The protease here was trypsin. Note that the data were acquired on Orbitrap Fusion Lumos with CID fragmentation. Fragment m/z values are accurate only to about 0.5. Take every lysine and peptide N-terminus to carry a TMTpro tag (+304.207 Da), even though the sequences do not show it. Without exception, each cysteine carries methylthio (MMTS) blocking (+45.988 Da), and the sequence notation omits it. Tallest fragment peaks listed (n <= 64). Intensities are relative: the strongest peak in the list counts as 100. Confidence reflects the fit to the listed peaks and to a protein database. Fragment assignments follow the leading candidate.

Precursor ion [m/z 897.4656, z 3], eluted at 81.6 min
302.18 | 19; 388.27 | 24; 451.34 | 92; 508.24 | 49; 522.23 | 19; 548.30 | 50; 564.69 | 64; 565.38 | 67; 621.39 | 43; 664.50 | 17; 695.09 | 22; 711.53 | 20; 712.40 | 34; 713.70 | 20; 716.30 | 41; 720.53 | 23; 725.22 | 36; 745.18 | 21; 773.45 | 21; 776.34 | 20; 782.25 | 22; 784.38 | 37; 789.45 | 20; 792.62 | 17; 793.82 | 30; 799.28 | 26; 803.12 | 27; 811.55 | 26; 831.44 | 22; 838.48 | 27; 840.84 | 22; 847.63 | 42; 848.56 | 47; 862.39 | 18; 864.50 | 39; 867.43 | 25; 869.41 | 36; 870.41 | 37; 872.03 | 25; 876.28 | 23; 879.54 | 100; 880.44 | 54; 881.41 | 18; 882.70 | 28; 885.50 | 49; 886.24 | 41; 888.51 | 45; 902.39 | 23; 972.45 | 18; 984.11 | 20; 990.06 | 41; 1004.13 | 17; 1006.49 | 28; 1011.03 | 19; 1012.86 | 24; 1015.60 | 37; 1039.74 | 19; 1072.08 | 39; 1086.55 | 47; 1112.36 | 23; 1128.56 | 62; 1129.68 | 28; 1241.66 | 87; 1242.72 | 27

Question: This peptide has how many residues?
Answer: The peptide is 19 residues long.

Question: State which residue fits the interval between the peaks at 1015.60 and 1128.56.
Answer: That is a gap of 112.96, so it matches leucine or isoleucine (L/I) (residue mass 113.08).

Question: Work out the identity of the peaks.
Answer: 451.34: y1, 565.38: y2, 712.40: y3, 1086.55: y7, 725.22: y10(2+), 838.48: y12(2+), 789.45: b5, 902.39: b6, 1015.60: b7, 1128.56: b8, 1241.66: b9, 621.39: b9(2+), 803.12: b12(2+), 831.44: b13(2+), 990.06: b16(2+), 885.50: b6-NH3, 720.53: b11-H2O(2+), 1129.68: b8 M+1, 1242.72: b9 M+1

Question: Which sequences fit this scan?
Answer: ASPDNLLILSEM[+15.9949]GDDSFNK (99%)

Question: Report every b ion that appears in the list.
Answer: b5, b6, b7, b8, b9, b12, b13 and b16.